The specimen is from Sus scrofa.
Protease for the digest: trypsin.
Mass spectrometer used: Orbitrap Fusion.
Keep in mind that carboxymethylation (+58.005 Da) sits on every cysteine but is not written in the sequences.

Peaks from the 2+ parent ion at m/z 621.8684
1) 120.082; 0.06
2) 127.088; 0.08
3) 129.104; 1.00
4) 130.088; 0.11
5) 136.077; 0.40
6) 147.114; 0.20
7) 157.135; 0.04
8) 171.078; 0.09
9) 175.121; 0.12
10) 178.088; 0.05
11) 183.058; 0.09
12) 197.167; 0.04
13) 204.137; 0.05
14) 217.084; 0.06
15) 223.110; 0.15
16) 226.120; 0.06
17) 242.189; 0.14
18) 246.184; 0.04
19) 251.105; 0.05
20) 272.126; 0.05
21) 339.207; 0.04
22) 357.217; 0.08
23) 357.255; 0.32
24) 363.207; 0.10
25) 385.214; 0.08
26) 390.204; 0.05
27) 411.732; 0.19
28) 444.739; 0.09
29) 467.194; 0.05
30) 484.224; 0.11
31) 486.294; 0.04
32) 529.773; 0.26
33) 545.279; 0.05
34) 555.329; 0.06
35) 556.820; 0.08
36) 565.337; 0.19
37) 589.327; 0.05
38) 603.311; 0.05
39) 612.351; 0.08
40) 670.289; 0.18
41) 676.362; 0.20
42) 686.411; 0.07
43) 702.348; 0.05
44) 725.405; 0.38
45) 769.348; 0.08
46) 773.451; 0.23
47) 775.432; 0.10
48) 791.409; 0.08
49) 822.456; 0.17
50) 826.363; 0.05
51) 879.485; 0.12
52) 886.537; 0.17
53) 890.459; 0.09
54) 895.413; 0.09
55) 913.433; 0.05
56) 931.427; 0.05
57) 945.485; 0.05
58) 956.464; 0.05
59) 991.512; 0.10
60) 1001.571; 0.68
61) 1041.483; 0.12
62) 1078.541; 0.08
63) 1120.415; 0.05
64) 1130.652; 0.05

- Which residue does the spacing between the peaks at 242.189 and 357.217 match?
  Observed 115.028, residue mass 115.027, matched to aspartate (D).

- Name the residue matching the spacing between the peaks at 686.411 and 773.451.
  Taking the difference yields 87.040, in agreement with serine (S), residue mass 87.032.

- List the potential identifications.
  {"IKDLSTVEPLK": "99%"}

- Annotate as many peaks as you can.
  129.104 y1-H2O+, 130.088 y1-NH3+, 147.114 y1+, 242.189 b2+, 339.207 b3-H2O+, 357.217 b3+, 357.255 y3+, 486.294 y4+, 556.820 y10-NH3++, 565.337 y10++, 686.411 y6+, 773.451 y7+, 886.537 y8+, 1001.571 y9+
Likely interfering peptide: YSTDVSVDEVK/2 at m/z 621.30, with 246.184 y2+, 251.105 b2+, 589.327 y5+, 676.362 y6+, 775.432 y7+, 890.459 y8+, 991.512 y9+, 1078.541 y10+